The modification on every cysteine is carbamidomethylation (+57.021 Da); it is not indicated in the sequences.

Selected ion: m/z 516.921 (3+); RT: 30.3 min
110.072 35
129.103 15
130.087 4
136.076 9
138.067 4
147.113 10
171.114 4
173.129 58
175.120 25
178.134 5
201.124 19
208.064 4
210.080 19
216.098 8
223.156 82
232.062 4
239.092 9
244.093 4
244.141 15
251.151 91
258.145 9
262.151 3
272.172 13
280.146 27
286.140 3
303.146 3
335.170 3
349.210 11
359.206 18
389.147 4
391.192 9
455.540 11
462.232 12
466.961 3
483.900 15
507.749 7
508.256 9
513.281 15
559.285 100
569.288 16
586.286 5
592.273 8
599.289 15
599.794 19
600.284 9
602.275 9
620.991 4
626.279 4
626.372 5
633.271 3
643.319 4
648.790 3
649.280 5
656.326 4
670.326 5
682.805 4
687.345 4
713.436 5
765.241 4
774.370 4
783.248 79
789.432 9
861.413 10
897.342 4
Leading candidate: SIGLDTTSSQPAESR
Probability: 99%
Molecular formula: C62H105N19O27
Theoretical neutral mass: 1547.7427 Da
Source protein: Raftlin-2 (RFTN2, Q52LD8)
Organism: Homo sapiens
Residues whose order the peaks leave open: S1-I2, L4-T7
Interpreted peaks:
173.129  a2
175.120  y1
201.124  b2
244.141  y2-H2O
258.145  b3
262.151  y2
280.146  y5 2+
286.140  internal GLD
335.170  y6-H2O 2+
391.192  y3
462.232  y4
559.285  y5
569.288  b6-H2O
687.345  y6
774.370  y7
861.413  y8

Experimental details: Organism of origin: Homo sapiens. Digestion enzyme: trypsin. MS2 fragmentation method: HCD.